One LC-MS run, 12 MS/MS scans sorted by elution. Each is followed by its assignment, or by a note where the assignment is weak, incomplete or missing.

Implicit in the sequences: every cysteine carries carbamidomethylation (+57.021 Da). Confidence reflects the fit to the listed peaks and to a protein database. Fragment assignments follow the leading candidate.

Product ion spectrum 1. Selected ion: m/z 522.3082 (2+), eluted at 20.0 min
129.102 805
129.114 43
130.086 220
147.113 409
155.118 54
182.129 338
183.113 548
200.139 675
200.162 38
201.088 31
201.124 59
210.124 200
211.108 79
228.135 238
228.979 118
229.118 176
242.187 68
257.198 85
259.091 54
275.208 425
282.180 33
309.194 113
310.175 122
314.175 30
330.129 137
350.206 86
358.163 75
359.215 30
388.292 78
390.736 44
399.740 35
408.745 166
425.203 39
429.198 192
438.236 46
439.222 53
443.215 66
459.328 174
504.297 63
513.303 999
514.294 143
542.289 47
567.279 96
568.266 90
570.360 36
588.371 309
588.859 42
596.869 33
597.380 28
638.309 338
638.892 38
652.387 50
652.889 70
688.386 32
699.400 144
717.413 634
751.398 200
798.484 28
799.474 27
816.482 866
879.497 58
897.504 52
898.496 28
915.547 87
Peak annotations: none
Best match: unknown
Measured neutral mass: 1042.602 Da

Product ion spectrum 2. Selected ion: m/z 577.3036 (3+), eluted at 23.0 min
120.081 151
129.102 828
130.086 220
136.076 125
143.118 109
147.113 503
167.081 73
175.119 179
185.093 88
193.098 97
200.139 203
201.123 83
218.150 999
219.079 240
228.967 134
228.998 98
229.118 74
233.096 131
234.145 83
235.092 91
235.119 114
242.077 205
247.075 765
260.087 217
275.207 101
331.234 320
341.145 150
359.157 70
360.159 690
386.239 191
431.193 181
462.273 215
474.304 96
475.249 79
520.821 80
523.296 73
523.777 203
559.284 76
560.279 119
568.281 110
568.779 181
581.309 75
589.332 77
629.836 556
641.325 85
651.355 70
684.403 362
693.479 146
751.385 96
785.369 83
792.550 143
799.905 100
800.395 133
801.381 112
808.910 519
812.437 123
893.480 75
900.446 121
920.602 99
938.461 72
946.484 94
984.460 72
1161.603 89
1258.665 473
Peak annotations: y1+ at 147.113; y2+ at 275.207; y4+ at 474.304; y5+ at 589.332; y8+ at 946.484; y10+ at 1161.603; y10++ at 581.309; y11+ at 1258.665; y11++ at 629.836; y15++ at 808.910; b2+ at 229.118; y1-H2O+ at 129.102; y1-NH3+ at 130.086; y6-H2O+ at 684.403; y15-H2O++ at 799.905; y15-NH3++ at 800.395; a2+ at 201.123; int N[Deamidated]GS-H2O at 242.077; int N[Deamidated]GS at 260.087; int N[Deamidated]GSV at 359.157
Best match: IN[Deamidated]GSVPSKDEIDQAKK, 90%
Formula: C73H124N20O28
Calculated monoisotopic mass: 1728.8894 Da
Explained intensity: 39%
Bonds covered: 9 of 15
Measured neutral mass: 1728.889 Da

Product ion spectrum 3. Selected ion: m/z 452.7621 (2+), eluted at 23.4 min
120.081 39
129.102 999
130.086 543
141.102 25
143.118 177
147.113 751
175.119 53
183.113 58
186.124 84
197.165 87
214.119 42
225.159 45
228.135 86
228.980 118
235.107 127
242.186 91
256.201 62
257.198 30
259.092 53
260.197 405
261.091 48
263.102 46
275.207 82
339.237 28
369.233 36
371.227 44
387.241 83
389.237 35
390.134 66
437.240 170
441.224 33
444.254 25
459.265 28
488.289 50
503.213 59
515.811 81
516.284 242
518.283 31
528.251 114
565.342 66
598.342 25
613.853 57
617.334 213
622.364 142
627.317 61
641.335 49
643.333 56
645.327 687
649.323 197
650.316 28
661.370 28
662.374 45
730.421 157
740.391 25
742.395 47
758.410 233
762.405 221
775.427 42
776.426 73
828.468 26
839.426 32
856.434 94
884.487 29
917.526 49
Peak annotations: y1+ at 147.113; y2+ at 260.197; y3+ at 389.237; y4+ at 518.283; y5+ at 649.323; y6+ at 762.405; b2+ at 256.201; b3+ at 387.241; b4+ at 516.284; b5+ at 645.327; b6+ at 758.410; y1-H2O+ at 129.102; y1-NH3+ at 130.086; y2-H2O+ at 242.186; y3-H2O+ at 371.227; b3-H2O+ at 369.233; b5-H2O+ at 627.317; a4+ at 488.289; a5+ at 617.334; a6+ at 730.421; int EE at 259.092; int ME at 261.091; int MEE at 390.134; int LMEE at 503.213
Best match: K[Methyl]LMEELK, 85%
Formula: C40H73N9O12S
Calculated monoisotopic mass: 903.5099 Da
Explained intensity: 68%
Bonds covered: 6 of 6
Measured neutral mass: 903.510 Da

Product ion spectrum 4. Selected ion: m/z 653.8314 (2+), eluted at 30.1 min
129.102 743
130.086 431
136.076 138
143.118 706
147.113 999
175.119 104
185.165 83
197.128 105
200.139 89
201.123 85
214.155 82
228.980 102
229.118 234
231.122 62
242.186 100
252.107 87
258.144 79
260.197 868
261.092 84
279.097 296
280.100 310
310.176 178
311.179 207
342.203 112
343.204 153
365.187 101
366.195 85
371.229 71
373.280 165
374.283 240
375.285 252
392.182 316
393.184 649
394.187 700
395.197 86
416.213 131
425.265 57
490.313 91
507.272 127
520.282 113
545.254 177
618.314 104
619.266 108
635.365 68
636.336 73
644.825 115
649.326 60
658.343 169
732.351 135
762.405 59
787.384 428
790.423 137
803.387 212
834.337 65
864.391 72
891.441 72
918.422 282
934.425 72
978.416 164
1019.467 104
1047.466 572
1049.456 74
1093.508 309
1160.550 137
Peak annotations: y1+ at 147.113; y2+ at 260.197; y4+ at 520.282; y5+ at 649.326; y6+ at 762.405; y7+ at 891.441; y9+ at 1093.508; y10++ at 618.314; b2+ at 214.155; b4+ at 416.213; b5+ at 545.254; b6+ at 658.343; b7+ at 787.384; b8+ at 918.422; b9+ at 1047.466; b10+ at 1160.550; y1-H2O+ at 129.102; y1-NH3+ at 130.086; y2-H2O+ at 242.186; y3-H2O+ at 371.229; b2-NH3+ at 197.128; a9+ at 1019.467; prec-H2O++ at 644.825; int EM at 261.092
Best match: AK[Methyl]SDEIEMELK, 90%
Formula: C55H95N13O21S
Calculated monoisotopic mass: 1305.6486 Da
Explained intensity: 47%
Bonds covered: 9 of 10
Measured neutral mass: 1305.648 Da

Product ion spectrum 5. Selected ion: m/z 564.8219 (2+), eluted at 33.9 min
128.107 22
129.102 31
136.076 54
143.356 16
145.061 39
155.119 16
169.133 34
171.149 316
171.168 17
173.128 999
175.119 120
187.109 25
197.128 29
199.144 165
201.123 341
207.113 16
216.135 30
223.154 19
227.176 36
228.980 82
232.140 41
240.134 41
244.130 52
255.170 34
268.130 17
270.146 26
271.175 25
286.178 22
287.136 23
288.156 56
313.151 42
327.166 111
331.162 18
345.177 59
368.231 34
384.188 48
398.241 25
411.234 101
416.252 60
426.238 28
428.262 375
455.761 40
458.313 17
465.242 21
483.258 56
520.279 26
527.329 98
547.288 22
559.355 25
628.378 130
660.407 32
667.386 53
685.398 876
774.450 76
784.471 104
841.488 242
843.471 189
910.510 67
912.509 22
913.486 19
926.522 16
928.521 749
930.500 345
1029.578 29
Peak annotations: y1+ at 175.119; y2+ at 232.140; y4+ at 428.262; y5+ at 527.329; y6+ at 628.378; y7+ at 685.398; y8+ at 784.471; y9+ at 841.488; y10+ at 928.521; b2+ at 201.123; b3+ at 288.156; b4+ at 345.177; y4-NH3+ at 411.234; y7-H2O+ at 667.386; y10-H2O+ at 910.510; y10-H2O++ at 455.761; b3-H2O+ at 270.146; b4-H2O+ at 327.166; b5-H2O+ at 426.238; b6-H2O+ at 483.258; a2+ at 173.128; int SG at 145.061; int VP-CO at 169.133; int VP at 197.128; int SGV at 244.130
Best match: SISGVGTVPVGR, 99%
Formula: C48H85N15O16
Calculated monoisotopic mass: 1127.6299 Da
Explained intensity: 70%
Bonds covered: 9 of 11
Measured neutral mass: 1127.629 Da
Cleavage: one end was not made by the enzyme

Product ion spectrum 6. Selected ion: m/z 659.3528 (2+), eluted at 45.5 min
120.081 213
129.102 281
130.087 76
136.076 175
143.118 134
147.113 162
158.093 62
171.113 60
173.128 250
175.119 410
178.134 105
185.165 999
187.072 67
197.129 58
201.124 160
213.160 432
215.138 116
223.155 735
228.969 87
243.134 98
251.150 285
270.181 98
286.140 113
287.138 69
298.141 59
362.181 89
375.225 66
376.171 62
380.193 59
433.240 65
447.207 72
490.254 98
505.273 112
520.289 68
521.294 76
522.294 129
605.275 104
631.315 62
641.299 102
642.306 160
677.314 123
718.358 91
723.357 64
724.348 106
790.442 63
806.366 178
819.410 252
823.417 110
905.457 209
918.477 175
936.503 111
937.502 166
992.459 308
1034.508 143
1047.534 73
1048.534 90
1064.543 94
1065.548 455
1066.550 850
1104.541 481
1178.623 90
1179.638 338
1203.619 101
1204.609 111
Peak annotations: y1+ at 147.113; y3+ at 375.225; y4+ at 490.254; y5+ at 605.275; y6+ at 718.358; y7+ at 819.410; y8+ at 918.477; y9+ at 1047.534; y10+ at 1104.541; y11+ at 1203.619; b2+ at 213.160; b3+ at 270.181; y1-H2O+ at 129.102; y1-NH3+ at 130.087; a2+ at 185.165; int VGE at 286.140; y9+ 13C at 1048.534
Best match: IVGEVTLDDVEK via the M+1 peak, 99%
Formula: C57H97N13O22
Calculated monoisotopic mass: 1315.6871 Da
Explained intensity: 32%
Bonds covered: 10 of 11
Measured neutral mass: 1316.691 Da (M+1 peak)

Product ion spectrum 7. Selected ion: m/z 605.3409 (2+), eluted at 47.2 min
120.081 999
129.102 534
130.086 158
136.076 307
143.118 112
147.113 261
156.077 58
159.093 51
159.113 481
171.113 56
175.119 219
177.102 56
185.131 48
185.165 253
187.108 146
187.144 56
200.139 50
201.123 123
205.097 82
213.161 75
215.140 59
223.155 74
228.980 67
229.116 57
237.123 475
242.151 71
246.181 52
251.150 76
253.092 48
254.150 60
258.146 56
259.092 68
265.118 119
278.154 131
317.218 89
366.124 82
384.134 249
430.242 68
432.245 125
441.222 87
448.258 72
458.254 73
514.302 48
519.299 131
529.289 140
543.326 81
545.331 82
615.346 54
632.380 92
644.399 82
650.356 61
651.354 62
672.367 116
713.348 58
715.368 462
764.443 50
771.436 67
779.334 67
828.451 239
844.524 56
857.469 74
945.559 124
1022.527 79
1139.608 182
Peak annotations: y1+ at 147.113; y2+ at 246.181; y3+ at 317.218; y4+ at 432.245; y5+ at 545.331; y6+ at 644.399; y9+ at 945.559; b2+ at 265.118; y1-H2O+ at 129.102; y1-NH3+ at 130.086; a2+ at 237.123; imm. Y at 136.076
Best match: TYTSIVLN[Deamidated]AVK, 99%
Formula: C55H92N12O18
Calculated monoisotopic mass: 1208.6653 Da
Explained intensity: 27%
Bonds covered: 7 of 10
Measured neutral mass: 1208.667 Da

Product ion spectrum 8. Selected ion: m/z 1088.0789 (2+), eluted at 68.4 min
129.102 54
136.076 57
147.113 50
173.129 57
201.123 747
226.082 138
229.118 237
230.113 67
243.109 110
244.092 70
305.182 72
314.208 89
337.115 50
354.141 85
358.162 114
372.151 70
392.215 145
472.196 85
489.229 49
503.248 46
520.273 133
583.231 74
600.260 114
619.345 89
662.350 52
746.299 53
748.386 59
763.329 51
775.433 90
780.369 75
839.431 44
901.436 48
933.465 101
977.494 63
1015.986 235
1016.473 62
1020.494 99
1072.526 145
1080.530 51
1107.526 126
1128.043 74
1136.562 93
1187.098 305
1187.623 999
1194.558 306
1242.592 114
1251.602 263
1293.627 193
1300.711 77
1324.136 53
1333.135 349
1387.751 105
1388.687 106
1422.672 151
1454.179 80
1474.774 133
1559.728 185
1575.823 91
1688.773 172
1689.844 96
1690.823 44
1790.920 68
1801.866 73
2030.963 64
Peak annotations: y6+ at 662.350; y7+ at 775.433; y9+ at 977.494; y11+ at 1187.623; y12+ at 1300.711; y13+ at 1387.751; y14+ at 1474.774; y15+ at 1575.823; y16+ at 1689.844; y17+ at 1790.920; b2+ at 201.123; b3+ at 314.208; a2+ at 173.129
Best match: SILATNTSSIPISDIGEITSR, 99%
Formula: C92H159N25O35
Calculated monoisotopic mass: 2174.1430 Da
Explained intensity: 32%
Bonds covered: 12 of 20
Measured neutral mass: 2174.143 Da
Cleavage: one end was not made by the enzyme

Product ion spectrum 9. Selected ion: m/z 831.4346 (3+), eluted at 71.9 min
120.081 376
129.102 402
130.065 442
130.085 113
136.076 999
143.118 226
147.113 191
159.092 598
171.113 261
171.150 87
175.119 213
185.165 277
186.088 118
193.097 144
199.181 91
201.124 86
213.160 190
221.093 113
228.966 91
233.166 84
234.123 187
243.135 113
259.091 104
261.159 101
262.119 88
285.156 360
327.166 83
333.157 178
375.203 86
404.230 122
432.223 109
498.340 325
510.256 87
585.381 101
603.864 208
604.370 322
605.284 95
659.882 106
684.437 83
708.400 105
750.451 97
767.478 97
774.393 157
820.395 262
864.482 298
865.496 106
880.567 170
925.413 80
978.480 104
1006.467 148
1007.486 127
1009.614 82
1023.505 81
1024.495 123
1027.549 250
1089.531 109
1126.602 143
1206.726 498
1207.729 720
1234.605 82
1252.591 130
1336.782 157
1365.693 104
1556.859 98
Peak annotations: y1+ at 147.113; y6+ at 708.400; y7++ at 404.230; y8+ at 864.482; y9+ at 1027.549; y10+ at 1126.602; b10+ at 1089.531; b11+ at 1252.591; b12+ at 1365.693; y1-H2O+ at 129.102; y1-NH3+ at 130.085; y2-NH3+ at 201.124; imm. Y at 136.076
Best match: LKGMNEVSETYIVYGVYDIVAK via the M+1 peak, 90%
Formula: C114H179N25O35S
Calculated monoisotopic mass: 2490.2716 Da
Explained intensity: 25%
Bonds covered: 8 of 21
Measured neutral mass: 2491.282 Da (M+1 peak)

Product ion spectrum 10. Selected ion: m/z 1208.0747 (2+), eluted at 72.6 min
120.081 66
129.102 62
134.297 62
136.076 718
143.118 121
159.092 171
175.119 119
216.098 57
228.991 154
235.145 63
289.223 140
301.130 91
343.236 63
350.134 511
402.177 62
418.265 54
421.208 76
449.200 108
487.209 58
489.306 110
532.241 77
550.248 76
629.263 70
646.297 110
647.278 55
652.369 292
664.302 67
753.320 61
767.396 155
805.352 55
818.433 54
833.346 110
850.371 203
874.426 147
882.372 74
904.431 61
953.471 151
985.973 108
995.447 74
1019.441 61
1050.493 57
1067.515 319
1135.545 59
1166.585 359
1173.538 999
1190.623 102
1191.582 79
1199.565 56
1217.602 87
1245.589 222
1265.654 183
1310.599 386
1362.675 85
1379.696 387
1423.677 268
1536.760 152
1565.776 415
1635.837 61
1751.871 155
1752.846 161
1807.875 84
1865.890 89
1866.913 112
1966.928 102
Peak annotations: y2+ at 289.223; y3+ at 418.265; y4+ at 489.306; y5+ at 652.369; y6+ at 767.396; y7+ at 953.471; y8+ at 1067.515; y9+ at 1166.585; y10+ at 1265.654; y11+ at 1379.696; y12+ at 1565.776; y13+ at 1751.871; y14+ at 1865.890; y15+ at 1966.928; b3+ at 350.134; b4+ at 449.200; b5+ at 550.248; b6+ at 664.302; b7+ at 850.371; y1-H2O+ at 129.102; y8-NH3+ at 1050.493; y11-NH3+ at 1362.675; b5-H2O+ at 532.241; b7-NH3+ at 833.346; b8-NH3+ at 1019.441; a4+ at 421.208; prec-NH3++ at 1199.565; int TN at 216.098; int NW at 301.130; int TNW at 402.177; int NWW at 487.209; imm. Y at 136.076; imm. W at 159.092
Best match: ADYVTNWWNVVNWDYAEK[Methyl]K, 70%; alternatively ADYVTNWWNVVNWDYAEKK[Methyl], 15%
The doubt is over which residue is modified.
Measured neutral mass: 2414.135 Da

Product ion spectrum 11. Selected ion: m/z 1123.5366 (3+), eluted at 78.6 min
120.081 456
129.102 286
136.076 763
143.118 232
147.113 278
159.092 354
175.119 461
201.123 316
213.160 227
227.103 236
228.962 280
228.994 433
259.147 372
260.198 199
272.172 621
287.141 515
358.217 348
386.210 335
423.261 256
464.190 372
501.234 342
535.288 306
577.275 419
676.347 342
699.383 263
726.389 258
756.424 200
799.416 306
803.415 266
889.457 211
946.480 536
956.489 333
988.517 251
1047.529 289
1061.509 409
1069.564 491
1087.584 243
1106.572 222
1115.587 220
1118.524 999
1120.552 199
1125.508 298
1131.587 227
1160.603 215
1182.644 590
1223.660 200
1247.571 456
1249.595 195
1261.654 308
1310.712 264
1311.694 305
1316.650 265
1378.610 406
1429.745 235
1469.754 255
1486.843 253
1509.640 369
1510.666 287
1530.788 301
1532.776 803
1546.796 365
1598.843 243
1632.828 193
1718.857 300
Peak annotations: y1+ at 175.119; y3+ at 464.190; y4+ at 577.275; y5+ at 676.347; y7+ at 889.457; y8+ at 946.480; y9+ at 1061.509; y10+ at 1118.524; y11+ at 1247.571; y12+ at 1378.610; y13+ at 1509.640; b9+ at 956.489; b10+ at 1069.564; b10++ at 535.288; b11+ at 1182.644; b12+ at 1310.712; b13++ at 699.383; b15++ at 799.416; b14-NH3++ at 726.389; imm. Y at 136.076
Best match: RGLGNTVEELIQSAEYVMMEGN[Deamidated]GNVVLCER, 98%
Formula: C140H230N40O50S3
Calculated monoisotopic mass: 3367.5847 Da
Explained intensity: 39%
Bonds covered: 17 of 29
Measured neutral mass: 3367.588 Da

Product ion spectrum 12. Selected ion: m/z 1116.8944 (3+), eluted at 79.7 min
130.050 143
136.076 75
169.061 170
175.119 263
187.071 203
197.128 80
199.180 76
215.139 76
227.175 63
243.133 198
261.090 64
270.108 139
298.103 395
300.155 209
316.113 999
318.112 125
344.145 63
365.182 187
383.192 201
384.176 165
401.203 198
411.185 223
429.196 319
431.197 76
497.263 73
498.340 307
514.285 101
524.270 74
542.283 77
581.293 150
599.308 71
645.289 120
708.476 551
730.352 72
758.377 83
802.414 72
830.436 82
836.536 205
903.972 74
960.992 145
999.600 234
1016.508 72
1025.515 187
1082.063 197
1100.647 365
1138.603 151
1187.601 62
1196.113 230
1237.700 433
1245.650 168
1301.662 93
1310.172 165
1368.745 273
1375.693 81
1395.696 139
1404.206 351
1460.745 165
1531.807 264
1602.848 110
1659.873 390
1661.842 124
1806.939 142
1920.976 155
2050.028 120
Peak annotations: none
Best match: unidentified
Measured neutral mass: 3347.661 Da

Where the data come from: Sample details: organism: Metallosphaera javensis; material: whole cells; treatment: none (host monoculture). The sample was digested using trypsin. The spectra come from Orbitrap Exploris 480, and fragmentation was by HCD.